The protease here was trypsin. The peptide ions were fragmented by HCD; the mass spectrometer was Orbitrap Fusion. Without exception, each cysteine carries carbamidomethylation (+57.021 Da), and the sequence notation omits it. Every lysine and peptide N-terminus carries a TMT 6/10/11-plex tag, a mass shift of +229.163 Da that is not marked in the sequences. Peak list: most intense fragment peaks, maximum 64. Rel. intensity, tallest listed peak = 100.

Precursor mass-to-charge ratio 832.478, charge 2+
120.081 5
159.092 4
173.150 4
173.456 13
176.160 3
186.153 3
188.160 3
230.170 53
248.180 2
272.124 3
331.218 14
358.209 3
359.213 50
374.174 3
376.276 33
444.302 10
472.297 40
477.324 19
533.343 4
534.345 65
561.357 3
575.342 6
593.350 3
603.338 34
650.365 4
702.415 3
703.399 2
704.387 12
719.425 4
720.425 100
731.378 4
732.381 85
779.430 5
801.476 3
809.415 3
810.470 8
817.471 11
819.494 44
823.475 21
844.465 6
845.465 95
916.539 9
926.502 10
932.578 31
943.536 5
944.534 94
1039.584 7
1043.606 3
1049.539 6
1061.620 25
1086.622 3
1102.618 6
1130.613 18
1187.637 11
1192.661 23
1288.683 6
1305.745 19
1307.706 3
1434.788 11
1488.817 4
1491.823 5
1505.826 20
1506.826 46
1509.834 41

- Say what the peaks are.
  y1 +K 376.276; y2 +T 477.324; y3 +G 534.345; y4 +W 720.425; y5 +V 819.494; y6 +L 932.578; y7 +E 1061.620; y8 +M 1192.661; y9 +L 1305.745; b1 +E 359.213; b2 +L 472.297; b3 +M 603.338; b4 +E 732.381; b5 +L 845.465; b6 +V 944.534; b7 +W 1130.613; b8 +G 1187.637; b9 +T 1288.683; y4-H2O 702.415; y4-NH3 703.399; y5-H2O 801.476; y7-H2O 1043.606; a1 331.218; a2 444.302; a3 575.342; a4 704.387; a5 817.471; a6 916.539; a7 1102.618; parent-H2O++ 823.475; int(LME) 374.174; imm(W) 159.092; tag ion 230.170

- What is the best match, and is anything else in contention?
    ELMELVWGTK	confident, 99%

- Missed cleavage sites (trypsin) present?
  No site was missed.